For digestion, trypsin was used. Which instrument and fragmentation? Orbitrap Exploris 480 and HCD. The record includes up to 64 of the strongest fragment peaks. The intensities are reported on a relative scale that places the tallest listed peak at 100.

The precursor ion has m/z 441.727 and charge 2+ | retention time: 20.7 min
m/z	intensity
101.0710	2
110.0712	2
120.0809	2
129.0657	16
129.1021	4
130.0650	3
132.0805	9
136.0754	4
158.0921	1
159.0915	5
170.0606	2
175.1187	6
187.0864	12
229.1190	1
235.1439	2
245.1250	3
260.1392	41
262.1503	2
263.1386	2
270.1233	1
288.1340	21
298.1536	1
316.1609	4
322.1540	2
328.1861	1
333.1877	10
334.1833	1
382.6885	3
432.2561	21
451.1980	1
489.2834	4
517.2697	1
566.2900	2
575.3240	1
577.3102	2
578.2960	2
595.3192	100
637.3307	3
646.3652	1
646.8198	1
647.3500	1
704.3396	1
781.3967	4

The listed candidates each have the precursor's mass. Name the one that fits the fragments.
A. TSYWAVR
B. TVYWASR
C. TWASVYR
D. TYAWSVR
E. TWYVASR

Best fit: E
Matching b and y ions: 2 for A, 5 for B, 4 for C, 2 for D and 8 for E.

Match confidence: 0.99
Labelled peaks: imm(Y) at 136.0754, y1-NH3 at 158.0921, imm(W) at 159.0915, y1 at 175.1187, internal YV-CO at 235.1439, y2-NH3 at 245.1250, a2 at 260.1392, y2 at 262.1503, internal YV at 263.1386, b2-H2O at 270.1233, b2 at 288.1340, y3-NH3 at 316.1609, y3 at 333.1877, y6-NH3^2 at 382.6885, y4 at 432.2561, b3 at 451.1980, y5-H2O at 577.3102, y5-NH3 at 578.2960, y5 at 595.3192, y6 at 781.3967